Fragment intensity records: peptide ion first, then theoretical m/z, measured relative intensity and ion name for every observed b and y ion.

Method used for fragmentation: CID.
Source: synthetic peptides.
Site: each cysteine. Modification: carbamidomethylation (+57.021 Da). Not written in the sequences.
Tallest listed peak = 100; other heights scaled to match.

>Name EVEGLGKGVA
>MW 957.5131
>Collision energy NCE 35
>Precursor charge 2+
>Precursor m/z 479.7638
189.12:2.00 = y2
229.12:6.00 = b2
246.14:3.00 = y3
357.20:8.00 = b7^2
358.16:3.00 = b3
365.71:6.00 = y8^2
374.24:3.00 = y4
385.71:30.00 = b8^2
415.18:2.00 = b4
431.26:62.99 = y5
435.24:100.00 = b9^2
528.27:8.00 = b5
544.35:3.00 = y6
585.29:2.00 = b6
601.37:9.00 = y7
713.38:4.00 = b7
730.41:14.00 = y8
770.40:4.00 = b8
869.47:13.00 = b9
$$$$

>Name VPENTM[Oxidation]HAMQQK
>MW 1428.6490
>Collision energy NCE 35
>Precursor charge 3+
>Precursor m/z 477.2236
413.18:4.88 = b7^2
448.70:4.88 = b8^2
534.27:4.88 = y4
552.75:7.32 = y9^2
605.31:4.88 = y5
617.27:21.96 = y10^2
642.28:2.44 = b11^2
665.80:100.00 = y11^2
$$$$

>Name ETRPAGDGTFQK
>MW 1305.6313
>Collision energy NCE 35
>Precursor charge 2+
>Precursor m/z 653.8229
275.17:3.00 = y2
387.20:10.00 = b3
422.24:4.00 = y3
443.21:2.00 = b9^2
460.73:2.00 = y9^2
516.74:4.00 = b10^2
523.29:1.00 = y4
538.78:3.00 = y10^2
555.29:2.00 = b5
580.31:50.98 = y5
589.30:100.00 = y11^2
612.31:2.00 = b6
695.34:1.00 = y6
727.34:41.99 = b7
752.36:3.00 = y7
784.36:2.00 = b8
823.39:2.00 = y8
885.41:11.00 = b9
920.45:16.00 = y9
1032.47:16.00 = b10
1160.53:15.00 = b11
$$$$

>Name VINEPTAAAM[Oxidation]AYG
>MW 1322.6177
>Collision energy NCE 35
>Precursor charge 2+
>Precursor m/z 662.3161
213.16:8.17 = b2
239.10:12.24 = y2
310.14:12.24 = y3
327.20:10.20 = b3
456.25:48.98 = b4
457.18:38.76 = y4
528.21:87.74 = y5
553.30:14.29 = b5
599.25:87.74 = y6
654.35:14.29 = b6
670.29:8.17 = y7
725.38:89.79 = b7
771.33:6.12 = y8
796.42:91.83 = b8
867.46:44.89 = b9
868.39:75.54 = y9
997.43:20.40 = y10
1014.49:20.40 = b10
1085.53:100.00 = b11
1111.47:6.12 = y11
$$$$

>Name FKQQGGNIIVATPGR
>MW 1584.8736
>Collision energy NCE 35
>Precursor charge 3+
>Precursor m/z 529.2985
276.17:4.00 = b2
300.68:7.00 = y6^2
329.19:14.00 = y3
357.22:11.00 = y7^2
404.23:2.00 = b3
430.24:32.01 = y4
437.23:16.00 = b8^2
493.77:100.00 = b9^2
501.28:45.00 = y5
543.31:18.01 = b10^2
578.83:35.01 = b11^2
600.35:83.98 = y6
629.35:16.00 = b12^2
646.33:1.00 = b6
655.86:1.00 = y13^2
706.39:1.00 = b14^2
713.43:18.99 = y7
760.37:2.00 = b7
873.46:13.00 = b8
940.56:1.00 = y9
986.54:10.00 = b9
$$$$

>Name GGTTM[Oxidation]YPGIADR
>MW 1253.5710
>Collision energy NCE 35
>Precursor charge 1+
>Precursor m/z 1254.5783
361.18:2.00 = y3
474.27:2.00 = y4
531.29:3.00 = y5
627.24:22.00 = b6
628.34:39.99 = y6
791.40:35.01 = y7
894.40:21.00 = b9
938.44:9.00 = y8
965.44:11.00 = b10
1039.49:13.00 = y9
1080.47:100.00 = b11
1140.54:14.00 = y10
1197.56:4.00 = y11
$$$$

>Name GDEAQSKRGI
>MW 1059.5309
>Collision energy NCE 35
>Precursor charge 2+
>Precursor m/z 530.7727
173.06:3.00 = b2
302.10:5.00 = b3
345.22:17.00 = y3
373.14:7.00 = b4
380.23:30.00 = y7^2
436.71:9.00 = b8^2
444.75:100.00 = y8^2
465.23:7.00 = b9^2
473.32:8.00 = y4
501.19:3.00 = b5
502.26:5.00 = y9^2
560.35:27.00 = y5
688.41:18.01 = y6
759.45:6.00 = y7
$$$$

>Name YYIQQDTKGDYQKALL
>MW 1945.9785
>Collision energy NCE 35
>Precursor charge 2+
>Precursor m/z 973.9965
327.13:14.00 = b2
440.22:5.00 = b3
444.32:6.00 = y4
568.28:6.00 = b4
572.38:2.00 = y5
606.78:1.00 = b10^2
688.31:7.00 = b11^2
696.34:9.00 = b5
735.44:11.00 = y6
752.34:6.00 = b12^2
754.39:4.00 = y13^2
811.36:26.00 = b6
816.39:9.00 = b13^2
850.47:3.00 = y7
851.91:75.00 = b14^2
892.46:6.00 = y15^2
907.49:13.00 = y8
908.45:100.00 = b15^2
912.41:5.00 = b7
1035.58:5.00 = y9
1040.50:6.00 = b8
1097.53:3.00 = b9
1136.63:20.00 = y10
1212.55:25.00 = b10
1251.66:9.00 = y11
1375.62:10.00 = b11
1379.72:6.00 = y12
1503.68:18.01 = b12
1507.78:3.00 = y13
1620.86:1.00 = y14
1631.77:3.00 = b13
$$$$

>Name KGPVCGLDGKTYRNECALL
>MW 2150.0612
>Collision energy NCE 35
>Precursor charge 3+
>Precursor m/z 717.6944
245.19:4.48 = y2
382.24:2.99 = b4
476.25:1.49 = y4
506.77:2.99 = b10^2
542.28:2.99 = b5
557.29:4.48 = b11^2
599.30:2.99 = b6
634.33:4.48 = y10^2
638.82:7.46 = b12^2
662.84:44.79 = y11^2
712.38:2.99 = b7
773.89:4.48 = b14^2
805.40:1.49 = y14^2
827.41:41.80 = b8
838.41:14.92 = b15^2
875.44:2.99 = y7
884.43:4.48 = b9
885.42:4.48 = y15^2
918.43:11.94 = b16^2
953.95:100.00 = b17^2
983.48:4.48 = y17^2
1010.49:46.28 = b18^2
1011.99:38.81 = y18^2
1012.52:40.31 = b10
1038.50:4.48 = y8
1139.55:5.97 = y9
$$$$

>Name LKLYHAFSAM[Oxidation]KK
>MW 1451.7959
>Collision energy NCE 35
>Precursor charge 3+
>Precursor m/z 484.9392
147.11:3.00 = y1
242.19:9.00 = b2
275.21:2.00 = y2
328.20:7.00 = b5^2
355.27:6.00 = b3
364.19:12.00 = y6^2
399.71:17.00 = y7^2
422.24:4.00 = y3
437.25:10.00 = b7^2
468.24:20.00 = y8^2
493.28:3.00 = y4
516.29:4.00 = b9^2
518.33:4.00 = b4
549.77:22.00 = y9^2
580.31:15.00 = y5
589.80:7.00 = b10^2
606.32:100.00 = y10^2
653.85:14.00 = b11^2
655.39:9.00 = b5
670.36:18.99 = y11^2
726.43:3.00 = b6
727.38:14.00 = y6
798.42:10.00 = y7
$$$$